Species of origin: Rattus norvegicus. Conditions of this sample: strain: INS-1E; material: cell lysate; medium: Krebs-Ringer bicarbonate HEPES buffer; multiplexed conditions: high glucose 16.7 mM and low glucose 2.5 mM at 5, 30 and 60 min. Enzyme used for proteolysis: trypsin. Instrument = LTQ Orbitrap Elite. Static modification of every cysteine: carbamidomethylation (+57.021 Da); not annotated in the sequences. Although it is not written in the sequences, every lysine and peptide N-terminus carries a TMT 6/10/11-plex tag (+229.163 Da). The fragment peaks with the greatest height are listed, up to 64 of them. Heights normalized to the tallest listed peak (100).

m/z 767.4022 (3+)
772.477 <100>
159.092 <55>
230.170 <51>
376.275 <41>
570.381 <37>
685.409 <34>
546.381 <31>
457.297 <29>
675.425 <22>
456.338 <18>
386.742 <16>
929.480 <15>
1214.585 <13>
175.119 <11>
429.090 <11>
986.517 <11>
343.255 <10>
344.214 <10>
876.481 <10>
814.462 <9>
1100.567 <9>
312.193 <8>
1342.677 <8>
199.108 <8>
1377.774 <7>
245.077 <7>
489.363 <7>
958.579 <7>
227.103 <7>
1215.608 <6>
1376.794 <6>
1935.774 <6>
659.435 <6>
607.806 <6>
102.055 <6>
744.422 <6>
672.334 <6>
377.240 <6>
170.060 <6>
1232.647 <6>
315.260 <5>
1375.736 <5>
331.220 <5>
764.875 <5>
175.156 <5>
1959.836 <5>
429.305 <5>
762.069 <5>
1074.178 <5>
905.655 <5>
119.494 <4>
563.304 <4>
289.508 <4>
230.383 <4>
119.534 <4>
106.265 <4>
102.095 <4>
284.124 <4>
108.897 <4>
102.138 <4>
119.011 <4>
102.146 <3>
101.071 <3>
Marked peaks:
m/z 376.275: y1 +K
m/z 489.363: y2 +L
m/z 546.381: y3 +G
m/z 675.425: y4 +E
m/z 772.477: y5 +P
m/z 386.742: y5++
m/z 344.214: b1 +N
m/z 457.297: b2 +L
m/z 570.381: b3 +I
m/z 685.409: b4 +D
m/z 929.480: b6 +ED
m/z 1214.585: b9 +GNN
m/z 429.305: a2
m/z 199.108: int(PE-CO)
m/z 227.103: int(PE)
m/z 245.077: int(DE)
m/z 284.124: int(PEG)
m/z 101.071: Q immonium
m/z 102.055: E immonium
m/z 159.092: W immonium
m/z 230.170: cleaved tag
Candidate: NLIDEDGNNQWPEGLK
Match confidence: 0.99
Monoisotopic mass: 2299.1850 Da | Precursor mass error: -0.1 ppm | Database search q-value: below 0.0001 | Order taken from the database: E5-D6, G7-N9, Q10-W11